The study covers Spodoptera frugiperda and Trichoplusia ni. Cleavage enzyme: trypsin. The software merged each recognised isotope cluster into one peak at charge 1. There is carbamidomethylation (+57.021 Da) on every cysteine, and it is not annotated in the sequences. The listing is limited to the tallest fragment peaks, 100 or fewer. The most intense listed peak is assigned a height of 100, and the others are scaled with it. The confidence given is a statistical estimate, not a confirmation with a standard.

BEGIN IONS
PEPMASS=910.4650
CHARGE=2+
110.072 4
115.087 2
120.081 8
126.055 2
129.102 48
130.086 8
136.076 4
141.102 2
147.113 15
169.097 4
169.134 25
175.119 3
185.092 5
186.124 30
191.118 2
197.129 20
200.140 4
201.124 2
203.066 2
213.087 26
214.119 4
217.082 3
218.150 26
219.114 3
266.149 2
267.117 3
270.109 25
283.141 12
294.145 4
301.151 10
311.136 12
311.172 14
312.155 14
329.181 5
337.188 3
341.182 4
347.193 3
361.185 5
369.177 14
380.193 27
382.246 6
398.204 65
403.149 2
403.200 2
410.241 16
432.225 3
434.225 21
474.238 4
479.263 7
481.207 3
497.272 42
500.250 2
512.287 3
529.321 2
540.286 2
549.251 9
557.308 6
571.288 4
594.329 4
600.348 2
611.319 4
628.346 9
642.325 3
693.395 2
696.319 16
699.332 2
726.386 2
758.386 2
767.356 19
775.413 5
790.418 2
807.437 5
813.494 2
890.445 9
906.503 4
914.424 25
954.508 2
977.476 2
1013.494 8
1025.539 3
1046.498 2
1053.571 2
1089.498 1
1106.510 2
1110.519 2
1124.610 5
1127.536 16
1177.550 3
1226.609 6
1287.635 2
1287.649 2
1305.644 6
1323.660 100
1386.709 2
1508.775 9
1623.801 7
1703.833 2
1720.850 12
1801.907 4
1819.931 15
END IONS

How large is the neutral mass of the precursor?
1818.915 Da, calculated as (m/z − 1.00728) × 2.

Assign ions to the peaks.
120.08 is imm. F, 129.10 is y1-H2O, 130.09 is y1-NH3, 147.11 is y1, 169.13 is a2, 185.09 is int. PD-CO, 186.12 is int. GK, 191.12 is int. FA-CO, 197.13 is b2, 200.14 is y2-H2O, 201.12 is y2-NH3, 203.07 is int. DS, 213.09 is int. PD, 214.12 is int. VN, 217.08 is int. SE, 218.15 is y2, 219.11 is int. FA, 270.11 is int. PDG, 294.15 is b3-H2O, 301.15 is int. DGK, 311.17 is int. PVN, 312.16 is b3, 329.18 is y3-H2O, 341.18 is a4, 347.19 is y3, 361.19 is int. NVF, 369.18 is b4, 382.25 is int. GKPV, 398.20 is int. PDGK, 403.15 is int. DSEA, 410.24 is int. PVNV, 432.23 is int. NVFA, 434.23 is y4, 479.26 is b5-H2O, 481.21 is int. FAFD, 497.27 is b5, 549.25 is y5, 557.31 is int. PVNVF, 594.33 is b6, 628.35 is int. PVNVFA, 693.40 is b7, 696.32 is y6, 726.39 is y13++, 767.36 is y7, 790.42 is b8-NH3, 807.44 is b8, 906.50 is b9, 914.42 is y8, 1013.49 is y9, 1053.57 is b10, 1110.52 is y10-NH3, 1124.61 is b11, 1127.54 is y10, 1226.61 is y11, 1305.64 is y12-H2O, 1323.66 is y12, 1386.71 is b13, 1508.78 is y14, 1623.80 is y15, 1703.83 is y16-NH3, 1720.85 is y16, 1819.93 is p

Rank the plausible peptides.
VPDGKPVNVFAFDSEAK
Chance of being right: 0.99

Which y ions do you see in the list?
y1, y2, y3, y4, y5, y6, y7, y8, y9, y10, y11, y12, y13, y14, y15 and y16.

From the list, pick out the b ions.
b2, b3, b4, b5, b6, b7, b8, b9, b10, b11 and b13.

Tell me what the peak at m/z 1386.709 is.
m/z 1386.709 corresponds to b13, i.e. the first 13 residues (VPDGKPVNVFAFD), charge 1+.

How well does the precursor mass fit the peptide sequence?
Referenced to the computed m/z of 910.4649, the error is +0.1 ppm.